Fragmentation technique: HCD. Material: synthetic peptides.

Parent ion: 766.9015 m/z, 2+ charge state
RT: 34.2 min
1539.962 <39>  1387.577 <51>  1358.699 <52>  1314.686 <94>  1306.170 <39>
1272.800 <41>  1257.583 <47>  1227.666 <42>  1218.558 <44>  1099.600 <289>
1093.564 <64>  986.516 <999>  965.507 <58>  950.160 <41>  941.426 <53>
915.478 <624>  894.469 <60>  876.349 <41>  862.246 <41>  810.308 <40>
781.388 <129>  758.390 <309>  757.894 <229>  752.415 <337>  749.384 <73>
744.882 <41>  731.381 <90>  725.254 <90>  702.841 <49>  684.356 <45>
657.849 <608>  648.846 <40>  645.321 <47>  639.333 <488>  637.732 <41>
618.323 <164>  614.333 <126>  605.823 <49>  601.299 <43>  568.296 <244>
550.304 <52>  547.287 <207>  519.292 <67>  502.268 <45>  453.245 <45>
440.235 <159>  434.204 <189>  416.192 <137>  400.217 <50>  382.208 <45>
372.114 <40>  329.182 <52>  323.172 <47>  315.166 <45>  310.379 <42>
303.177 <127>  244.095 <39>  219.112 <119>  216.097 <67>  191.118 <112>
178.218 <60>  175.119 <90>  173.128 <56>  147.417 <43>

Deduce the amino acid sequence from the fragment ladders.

Precursor: m/z 766.9015; charge: 2+; neutral mass: 1531.788 Da.

Start at 19.018 (water plus a proton) and follow the y series from the C-terminus:
y1 175.119: +156.101 = R
y2 303.177: +128.058 = Q
y3 440.235: +137.058 = H
y4 568.296: +128.061 = Q
y5 639.333: +71.037 = A
y6 752.415: +113.082 = L/I
y7 915.478: +163.063 = Y
y8 986.516: +71.038 = A
y9 1099.600: +113.084 = L/I
y10 1227.666: +128.066 = Q
y11 1314.686: +87.020 = S
Remainder from the last y ion to MH+: 218.11 = a gap (could be A + F, in either order)

b series | from N-terminus | start H+ (1.007):
b2 219.112: +218.105 = a gap (could be A + F, in either order)
b4 434.204: +215.092 = a gap (could be N + T, or Q + S, in either order)
b5 547.287: +113.083 = L/I
b6 618.323: +71.036 = A
b7 781.388: +163.065 = Y
b8 894.469: +113.081 = L/I
b9 965.507: +71.038 = A
b10 1093.564: +128.057 = Q
(MH+ - H2O) less the final b ion: 421.22 = a gap, left open

That gives <218.105>SQLAYLAQHQR; these steps do not settle the rest. Leu and Ile weigh the same, so both are written L.

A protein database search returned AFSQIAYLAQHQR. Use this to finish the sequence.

The gap of 218.105 is AF, calculated 218.106.
Total: 1531.790 Da calculated, 1531.788 Da from the precursor.

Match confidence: very high
Identified fragments: 986.516 y8, 915.478 y7, 657.849 y11^2, 639.333 y5, 752.415 y6, 758.390 precursor-NH3^2, 1099.600 y9, 568.296 y4, 757.894 precursor-H2O^2, 547.287 b5, 434.204 b4, 618.323 b6, 440.235 y3, 416.192 b4-H2O, 781.388 b7, 303.177 y2, 614.333 y10^2, 219.112 b2, 191.118 a2, 1314.686 y11, 731.381 y12^2, 175.119 y1, 216.097 internal SQ, 519.292 a5, 1093.564 b10, 894.469 b8, 965.507 b9, 329.182 internal SQI, 550.304 y9^2, 400.217 internal SQIA, 605.823 y10-NH3^2, 601.299 b6-NH3, 1227.666 y10, 648.846 y11-H2O^2